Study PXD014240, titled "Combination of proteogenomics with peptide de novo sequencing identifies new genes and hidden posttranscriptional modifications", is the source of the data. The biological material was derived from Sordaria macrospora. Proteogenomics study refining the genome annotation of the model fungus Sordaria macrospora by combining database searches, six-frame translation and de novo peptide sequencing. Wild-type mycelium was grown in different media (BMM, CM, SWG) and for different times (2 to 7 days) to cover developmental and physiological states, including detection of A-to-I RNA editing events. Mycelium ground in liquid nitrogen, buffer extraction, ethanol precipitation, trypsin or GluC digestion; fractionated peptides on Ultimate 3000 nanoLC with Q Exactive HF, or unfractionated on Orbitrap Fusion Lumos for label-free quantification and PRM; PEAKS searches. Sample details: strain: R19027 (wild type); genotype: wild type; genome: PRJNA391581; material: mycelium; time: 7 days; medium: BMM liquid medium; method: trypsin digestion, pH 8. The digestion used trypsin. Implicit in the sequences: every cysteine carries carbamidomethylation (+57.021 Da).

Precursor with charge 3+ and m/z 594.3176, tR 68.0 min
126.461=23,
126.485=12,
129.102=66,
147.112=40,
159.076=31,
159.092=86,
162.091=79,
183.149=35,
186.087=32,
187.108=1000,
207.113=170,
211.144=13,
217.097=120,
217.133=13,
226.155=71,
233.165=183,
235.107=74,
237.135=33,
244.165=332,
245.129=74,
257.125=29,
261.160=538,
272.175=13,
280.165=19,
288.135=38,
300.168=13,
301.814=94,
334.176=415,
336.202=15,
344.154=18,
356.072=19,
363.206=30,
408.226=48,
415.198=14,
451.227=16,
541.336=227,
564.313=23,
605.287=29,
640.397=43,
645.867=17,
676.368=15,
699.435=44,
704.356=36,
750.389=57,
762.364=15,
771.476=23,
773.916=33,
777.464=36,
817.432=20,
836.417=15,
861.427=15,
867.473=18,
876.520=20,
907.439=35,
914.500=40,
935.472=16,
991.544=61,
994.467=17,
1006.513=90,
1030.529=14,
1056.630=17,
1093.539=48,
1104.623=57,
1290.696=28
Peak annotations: y1 +K at 147.112, y2 +P at 244.165, y5 +PTV at 541.336, y6 +V at 640.397, y7 +H at 777.464, y8 +V at 876.520, y9 +D at 991.544, y10 +L at 1104.623, y11 +W at 1290.696, y11++ at 645.867, y14++ +AGQ at 773.916, y15++ +S at 817.432, b2 +FS at 235.107, y1-H2O at 129.102, y2-H2O at 226.155, b2-H2O at 217.097, b3-H2O at 288.135, a2 at 207.113, internal-AGQ at 257.125, internal-VHV at 336.202, internal-SAGQ at 344.154, internal-DVHV at 451.227, immonium W at 159.092
Candidates: {"FSAGQWLDVHVPTVPK": "near certain, 99%"}
Formula: C84H125N21O22
Calculated mass: 1779.9308 Da
Bonds covered: 11 of 15
From protein: FAD-binding FR-type domain-containing protein (SMACR_04045, A0A8S8ZZK2)
Protein's organism: Sordaria macrospora
Neutral mass: 1779.931 Da
Stretches of unproven order: A3-Q5, P12-V14